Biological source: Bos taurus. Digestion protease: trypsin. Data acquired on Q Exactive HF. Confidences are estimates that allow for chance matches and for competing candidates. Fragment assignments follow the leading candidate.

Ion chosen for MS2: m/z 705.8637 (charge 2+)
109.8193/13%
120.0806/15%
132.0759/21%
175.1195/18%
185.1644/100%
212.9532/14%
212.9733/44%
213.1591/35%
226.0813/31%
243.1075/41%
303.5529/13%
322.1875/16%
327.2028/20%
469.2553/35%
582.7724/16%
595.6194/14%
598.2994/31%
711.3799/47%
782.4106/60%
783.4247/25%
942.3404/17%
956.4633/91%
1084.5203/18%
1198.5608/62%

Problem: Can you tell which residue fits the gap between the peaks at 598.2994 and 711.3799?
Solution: Peak-to-peak difference 113.0805; matches leucine or isoleucine (L/I), residue mass 113.0841.

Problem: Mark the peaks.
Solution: 175.1195 -> y1 +R; 322.1875 -> y2 +F; 469.2553 -> y3 +F; 598.2994 -> y4 +E; 711.3799 -> y5 +L; 782.4106 -> y6 +A; 956.4633 -> y7 +C(+71.04); 1084.5203 -> y8 +Q; 1198.5608 -> y9 +N; 213.1591 -> b2 +LV; 327.2028 -> b3 +N; 185.1644 -> a2; 243.1075 -> internal NQ; 120.0806 -> imm. F

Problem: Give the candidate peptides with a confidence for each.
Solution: LVNQC(+71.04)ALEFFR
Conf.: very high, 99%
Also possible: none

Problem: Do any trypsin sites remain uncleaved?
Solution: Count: 0.

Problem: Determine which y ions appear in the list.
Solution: y1, y2, y3, y4, y5, y6, y7, y8 and y9.

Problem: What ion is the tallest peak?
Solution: For m/z 185.1644, the assignment is a2: the first 2 residues (LV), charge 1+, minus CO.

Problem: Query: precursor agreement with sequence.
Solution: The theoretical value, m/z 705.8636, yields a relative error of +0.2 ppm.